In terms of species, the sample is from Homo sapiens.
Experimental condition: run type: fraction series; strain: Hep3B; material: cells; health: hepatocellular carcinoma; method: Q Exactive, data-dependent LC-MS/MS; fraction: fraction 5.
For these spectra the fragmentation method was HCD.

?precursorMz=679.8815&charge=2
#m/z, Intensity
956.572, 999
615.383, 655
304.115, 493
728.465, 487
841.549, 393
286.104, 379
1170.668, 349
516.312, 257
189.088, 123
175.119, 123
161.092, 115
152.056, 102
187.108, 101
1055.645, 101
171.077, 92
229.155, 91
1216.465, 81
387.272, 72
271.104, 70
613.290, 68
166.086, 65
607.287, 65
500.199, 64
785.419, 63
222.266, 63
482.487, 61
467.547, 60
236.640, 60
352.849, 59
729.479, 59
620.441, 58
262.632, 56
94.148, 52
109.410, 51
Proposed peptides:
* STDVDLIVEVLR [99%]
Modified residues: none; Chemical formula: C59H103N15O21; Matched intensity: 80%; Protein's organism: Homo sapiens; Observed mass: 1357.748 Da; Stretches of unproven order: S1-T2, V10-L11
Annotated peaks:
  161.092 a2
  171.077 b2-18
  175.119 y1
  189.088 b2
  286.104 b3-18
  304.115 b3
  387.272 y3
  500.199 b5-18
  516.312 y4
  613.290 b6-18
  615.383 y5
  728.465 y6
  841.549 y7
  956.572 y8
  1055.645 y9
  1170.668 y10